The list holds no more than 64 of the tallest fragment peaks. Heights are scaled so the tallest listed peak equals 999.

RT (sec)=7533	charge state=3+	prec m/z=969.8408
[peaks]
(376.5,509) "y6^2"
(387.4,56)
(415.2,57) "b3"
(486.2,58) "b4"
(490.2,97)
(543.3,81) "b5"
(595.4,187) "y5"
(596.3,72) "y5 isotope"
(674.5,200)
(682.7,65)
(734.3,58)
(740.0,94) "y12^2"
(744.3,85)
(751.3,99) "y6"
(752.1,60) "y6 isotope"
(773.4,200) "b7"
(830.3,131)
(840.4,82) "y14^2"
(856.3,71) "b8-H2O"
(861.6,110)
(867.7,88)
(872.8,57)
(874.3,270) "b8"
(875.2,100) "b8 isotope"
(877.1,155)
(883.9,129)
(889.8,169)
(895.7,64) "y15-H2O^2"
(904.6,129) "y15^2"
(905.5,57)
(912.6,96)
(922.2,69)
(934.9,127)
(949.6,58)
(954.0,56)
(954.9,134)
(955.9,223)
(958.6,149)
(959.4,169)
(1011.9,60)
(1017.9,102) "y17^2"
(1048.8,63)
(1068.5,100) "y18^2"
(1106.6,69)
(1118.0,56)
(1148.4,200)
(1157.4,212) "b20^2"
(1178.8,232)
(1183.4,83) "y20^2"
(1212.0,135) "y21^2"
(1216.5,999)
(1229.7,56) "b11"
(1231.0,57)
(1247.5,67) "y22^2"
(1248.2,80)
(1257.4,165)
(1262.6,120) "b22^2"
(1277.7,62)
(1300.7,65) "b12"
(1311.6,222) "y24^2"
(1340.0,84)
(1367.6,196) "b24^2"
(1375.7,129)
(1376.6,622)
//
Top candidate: (tmt)-GGAAGMVTPEEAEELQELDRPLPLR (99%)
Formula: C122[13C]4H208N33[15N]O42S
Calculated mass: 2906.5011 Da
Error: -0.2 ppm
Matched intensity: 39%
Cleavages seen: 14 of 24
Protein match: TBC1 domain family member 31 (PAPYR_2351, A0ABQ8UQ72)
Protein's organism: Paratrimastix pyriformis

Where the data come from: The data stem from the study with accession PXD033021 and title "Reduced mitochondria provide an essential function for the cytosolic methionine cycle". The sample material stems from Paratrimastix pyriformis. The sample: material: cells; tmt channels: differential centrifugation subcellular fractions (LOPIT). The protein sample was treated with trypsin for digestion. Acquired on Orbitrap Fusion with CID. Low-resolution MS/MS; allow 0.5 m/z on fragment masses.